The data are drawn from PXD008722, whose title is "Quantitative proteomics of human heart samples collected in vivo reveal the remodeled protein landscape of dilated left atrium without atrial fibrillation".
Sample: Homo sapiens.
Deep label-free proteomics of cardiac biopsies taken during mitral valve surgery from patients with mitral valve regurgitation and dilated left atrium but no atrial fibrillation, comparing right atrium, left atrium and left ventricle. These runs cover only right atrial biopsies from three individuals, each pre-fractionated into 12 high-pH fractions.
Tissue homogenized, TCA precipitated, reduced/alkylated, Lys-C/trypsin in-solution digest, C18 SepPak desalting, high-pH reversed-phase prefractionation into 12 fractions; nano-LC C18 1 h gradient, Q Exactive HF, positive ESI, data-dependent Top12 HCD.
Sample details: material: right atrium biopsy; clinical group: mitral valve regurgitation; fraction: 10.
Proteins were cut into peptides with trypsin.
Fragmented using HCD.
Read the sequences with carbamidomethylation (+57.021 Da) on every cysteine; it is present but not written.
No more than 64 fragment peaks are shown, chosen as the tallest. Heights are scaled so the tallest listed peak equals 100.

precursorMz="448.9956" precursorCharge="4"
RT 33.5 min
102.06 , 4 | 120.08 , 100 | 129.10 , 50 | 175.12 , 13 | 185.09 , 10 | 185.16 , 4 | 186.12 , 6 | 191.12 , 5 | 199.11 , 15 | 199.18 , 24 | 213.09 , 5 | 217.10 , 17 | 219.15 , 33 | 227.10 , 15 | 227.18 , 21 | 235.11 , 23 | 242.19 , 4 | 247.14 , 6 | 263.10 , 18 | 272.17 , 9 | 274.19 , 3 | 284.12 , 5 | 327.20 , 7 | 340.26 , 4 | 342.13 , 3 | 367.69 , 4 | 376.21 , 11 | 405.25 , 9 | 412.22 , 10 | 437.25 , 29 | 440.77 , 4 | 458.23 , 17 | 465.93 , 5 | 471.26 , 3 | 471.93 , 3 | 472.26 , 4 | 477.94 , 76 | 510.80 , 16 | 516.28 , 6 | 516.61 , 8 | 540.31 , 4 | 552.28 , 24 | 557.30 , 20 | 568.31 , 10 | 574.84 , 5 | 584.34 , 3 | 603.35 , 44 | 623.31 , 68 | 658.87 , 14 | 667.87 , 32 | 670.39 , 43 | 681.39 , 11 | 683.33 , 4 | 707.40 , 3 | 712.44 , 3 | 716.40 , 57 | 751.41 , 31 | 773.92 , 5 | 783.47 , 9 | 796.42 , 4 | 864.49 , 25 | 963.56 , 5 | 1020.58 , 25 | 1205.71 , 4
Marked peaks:
102.06: Imm-E
120.08: Imm-F
175.12: y1
185.09: int. DP-CO
186.12: int. GK
199.11: int. PE-CO
213.09: int. DP
219.15: a2
227.10: int. PE
235.11: int. FD-CO
242.19: int. LK
247.14: b2
263.10: int. FD
274.19: y2
284.12: int. PEG
342.13: int. DPE
367.69: y6-NH3^2
376.21: y6^2
412.22: int. PEGK
437.25: y3
477.94: y13^3
510.80: y9^2
516.28: y14^3
516.61: y14^3+i
552.28: y4
568.31: int. PEGKGV
574.84: y10^2
603.35: y11^2
623.31: y5
658.87: y12-H2O^2
667.87: y12^2
707.40: y13-H2O^2
716.40: y13^2
751.41: y6
773.92: y14^2
864.49: y7
963.56: y8
1020.58: y9
1205.71: y11
Possible peptides:
1. VFDPEGKGVLKADYVR: 99%
Chemical formula: C82H129N21O24
Mass error: +0.8 ppm
Taxon: Homo sapiens
Likely interfering peptide: ILLVGEPR (2+, m/z 448.78): b2 227.18, y2 272.17, b3 340.26, y4 458.23, y5 557.30, y6 670.39, y7 783.47